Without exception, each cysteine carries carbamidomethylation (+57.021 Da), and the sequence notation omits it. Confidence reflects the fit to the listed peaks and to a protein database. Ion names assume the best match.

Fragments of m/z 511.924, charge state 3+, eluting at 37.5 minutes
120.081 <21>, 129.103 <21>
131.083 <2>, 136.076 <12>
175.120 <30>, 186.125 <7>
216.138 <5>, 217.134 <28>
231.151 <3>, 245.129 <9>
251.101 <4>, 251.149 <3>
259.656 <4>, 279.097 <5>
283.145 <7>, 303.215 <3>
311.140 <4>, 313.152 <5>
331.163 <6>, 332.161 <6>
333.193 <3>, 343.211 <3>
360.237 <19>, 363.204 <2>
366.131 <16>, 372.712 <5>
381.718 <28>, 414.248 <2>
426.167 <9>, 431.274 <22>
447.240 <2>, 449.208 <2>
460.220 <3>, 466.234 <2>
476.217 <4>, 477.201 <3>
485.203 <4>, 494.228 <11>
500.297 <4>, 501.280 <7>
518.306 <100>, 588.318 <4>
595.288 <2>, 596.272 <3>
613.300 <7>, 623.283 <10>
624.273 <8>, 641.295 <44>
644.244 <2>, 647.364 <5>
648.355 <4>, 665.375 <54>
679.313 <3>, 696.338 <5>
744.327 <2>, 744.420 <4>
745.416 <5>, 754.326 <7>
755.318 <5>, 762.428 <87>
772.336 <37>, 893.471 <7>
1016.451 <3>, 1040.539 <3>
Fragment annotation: 175.120 = y(1) +R; 303.215 = y(2) +K; 360.237 = y(3) +G; 431.274 = y(4) +A; 518.306 = y(5) +S; 259.656 = y(5)^2; 665.375 = y(6) +F; 333.193 = y(6)^2; 762.428 = y(7) +P; 381.718 = y(7)^2; 893.471 = y(8) +M; 447.240 = y(8)^2; 1040.539 = y(9) +F; 331.163 = b(3) +KSD; 494.228 = b(4) +Y; 641.295 = b(5) +F; 772.336 = b(6) +M; 1016.451 = b(8) +PF; 343.211 = y(3)-NH3; 414.248 = y(4)-NH3; 500.297 = y(5)-H2O; 501.280 = y(5)-NH3; 647.364 = y(6)-H2O; 648.355 = y(6)-NH3; 744.420 = y(7)-H2O; 372.712 = y(7)-H2O^2; 313.152 = b(3)-H2O; 476.217 = b(4)-H2O; 477.201 = b(4)-NH3; 623.283 = b(5)-H2O; 624.273 = b(5)-NH3; 754.326 = b(6)-H2O; 466.234 = a(4); 613.300 = a(5); 186.125 = GK internal; 217.134 = PF-CO internal; 245.129 = PF internal; 279.097 = DY internal; 283.145 = YF-CO internal; 311.140 = YF internal; 332.161 = PFS internal; 366.131 = SDY internal; 426.167 = DYF internal; 460.220 = PFSAG internal; 588.318 = PFSAGK internal; 120.081 = F immonium; 136.076 = Y immonium
Top candidate: KSDYFMPFSAGKR
Confidence in the match: firm
Lower-ranked matches: -
Modifications: none
Share of listed intensity explained: 90%
Cleavages seen: 10 of 12
Precursor neutral mass: 1532.750 Da

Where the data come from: Sample origin: Homo sapiens. Protein cleavage by trypsin. Acquired with HCD fragmentation.